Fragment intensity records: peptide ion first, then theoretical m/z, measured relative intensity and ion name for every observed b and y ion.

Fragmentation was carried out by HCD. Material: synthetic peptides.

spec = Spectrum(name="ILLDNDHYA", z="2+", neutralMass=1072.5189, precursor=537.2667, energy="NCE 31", peakList={227.175: (50, "b2"), 253.118: (2, "y2"), 390.177: (17, "y3"), 424.183: (2, "y7 2+"), 505.204: (5, "y4"), 619.247: (15, "y5"), 734.274: (39, "y6"), 847.358: (100, "y7"), 960.442: (30, "y8")})

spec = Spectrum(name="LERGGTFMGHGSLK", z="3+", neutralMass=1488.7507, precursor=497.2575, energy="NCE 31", peakList={147.113: (37, "y1"), 243.134: (3, "b2"), 260.197: (6, "y2"), 271.158: (26, "y5 2+"), 299.669: (20, "y6 2+"), 307.666: (3, "b6 2+"), 347.229: (6, "y3"), 365.189: (20, "y7 2+"), 381.201: (2, "b7 2+"), 399.235: (4, "b3"), 404.250: (38, "y4"), 438.723: (8, "y8 2+"), 446.721: (4, "b8 2+"), 513.278: (6, "b5"), 541.309: (26, "y5"), 543.761: (17, "b10 2+"), 546.269: (2, "y11 2+"), 572.272: (28, "b11 2+"), 598.331: (100, "y6"), 614.326: (50, "b6"), 615.788: (56, "b12 2+"), 624.319: (5, "y12 2+"), 672.330: (14, "b13 2+"), 688.841: (13, "y13 2+"), 729.371: (41, "y7"), 761.394: (78, "b7"), 876.440: (6, "y8"), 892.435: (13, "b8"), 949.456: (30, "b9")})

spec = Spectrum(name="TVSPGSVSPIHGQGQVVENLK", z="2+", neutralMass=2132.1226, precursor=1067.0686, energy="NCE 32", peakList={147.113: (11, "y1"), 201.123: (21, "b2"), 260.197: (14, "y2"), 288.155: (11, "b3"), 374.240: (20, "y3"), 442.230: (6, "b5"), 503.282: (27, "y4"), 529.262: (5, "b6"), 602.351: (18, "y5"), 604.823: (13, "y11 2+"), 628.330: (7, "b7"), 701.419: (6, "y6"), 709.891: (17, "y13 2+"), 753.407: (18, "y14 2+"), 766.397: (4, "b16 2+"), 802.941: (4, "y15 2+"), 846.457: (5, "y16 2+"), 874.968: (6, "y17 2+"), 880.452: (4, "b18 2+"), 886.499: (17, "y8"), 923.495: (100, "y18 2+"), 967.010: (57, "y19 2+"), 1014.558: (5, "y9"), 1016.545: (7, "y20 2+"), 1062.558: (14, "b11"), 1071.579: (46, "y10"), 1208.638: (31, "y11"), 1418.775: (48, "y13"), 1432.718: (7, "b15"), 1505.807: (34, "y14"), 1531.786: (9, "b16"), 1604.875: (4, "y15"), 1630.855: (9, "b17"), 1759.897: (6, "b18"), 1845.982: (8, "y18")})

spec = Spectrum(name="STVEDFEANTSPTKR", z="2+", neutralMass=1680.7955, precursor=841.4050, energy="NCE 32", peakList={175.119: (29, "y1"), 189.087: (32, "b2"), 288.155: (13, "b3"), 303.214: (4, "y2"), 404.262: (4, "y3"), 417.198: (12, "b4"), 437.741: (3, "y8 2+"), 501.314: (47, "y4"), 502.262: (3, "y9 2+"), 532.225: (22, "b5"), 575.796: (19, "y10 2+"), 588.346: (35, "y5"), 633.310: (17, "y11 2+"), 679.293: (6, "b6"), 689.394: (30, "y6"), 697.831: (27, "y12 2+"), 747.365: (31, "y13 2+"), 797.889: (4, "y14 2+"), 803.437: (60, "y7"), 808.336: (6, "b7"), 874.474: (100, "y8"), 879.373: (3, "b8"), 1003.517: (78, "y9"), 1094.464: (2, "b10"), 1150.585: (55, "y10"), 1265.612: (60, "y11"), 1394.655: (52, "y12"), 1493.723: (10, "y13")})

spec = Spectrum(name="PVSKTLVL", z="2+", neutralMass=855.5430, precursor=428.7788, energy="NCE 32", peakList={132.102: (92, "y1"), 197.128: (100, "b2"), 231.170: (67, "y2"), 257.155: (6, "b5 2+"), 284.160: (25, "b3"), 313.697: (33, "b6 2+"), 363.231: (28, "b7 2+"), 412.255: (67, "b4"), 445.302: (6, "y4"), 513.303: (44, "b5"), 573.397: (11, "y5"), 626.387: (53, "b6"), 660.429: (75, "y6"), 725.456: (31, "b7"), 759.497: (36, "y7")})

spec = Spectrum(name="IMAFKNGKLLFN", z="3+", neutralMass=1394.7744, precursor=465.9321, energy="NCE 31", peakList={133.061: (100, "y1"), 245.132: (29, "b2"), 280.129: (67, "y2"), 467.279: (23, "y8 2+"), 540.814: (25, "y9 2+"), 576.332: (69, "y10 2+"), 641.852: (95, "y11 2+"), 691.414: (22, "y6"), 805.457: (39, "y7"), 890.492: (12, "b8"), 933.552: (26, "y8"), 1003.576: (15, "b9"), 1151.657: (11, "y10")})

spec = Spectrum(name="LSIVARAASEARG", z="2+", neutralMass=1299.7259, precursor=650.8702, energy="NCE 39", peakList={201.123: (49, "b2"), 232.140: (6, "y2"), 303.178: (100, "y3"), 314.207: (16, "b3"), 413.276: (5, "b4"), 432.220: (5, "y4"), 444.736: (6, "y9 2+"), 494.270: (6, "y10 2+"), 519.252: (9, "y5"), 550.812: (8, "y11 2+"), 590.289: (25, "y6"), 594.328: (6, "y12 2+"), 613.354: (18, "b12 2+"), 640.414: (11, "b6"), 661.326: (41, "y7"), 711.451: (4, "b7"), 782.488: (5, "b8"), 869.520: (9, "b9"), 998.563: (46, "b10"), 1069.600: (6, "b11")})

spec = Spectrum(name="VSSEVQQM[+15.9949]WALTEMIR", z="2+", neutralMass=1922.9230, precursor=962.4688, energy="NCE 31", peakList={175.119: (32, "y1"), 187.108: (11, "b2"), 288.203: (16, "y2"), 403.182: (100, "b4"), 419.243: (10, "y3"), 502.251: (42, "b5"), 548.286: (15, "y4"), 630.309: (30, "b6"), 649.334: (46, "y5"), 758.368: (13, "b7"), 762.418: (48, "y6"), 833.455: (57, "y7"), 1019.534: (58, "y8"), 1166.570: (76, "y9"), 1294.628: (88, "y10"), 1422.687: (65, "y11")})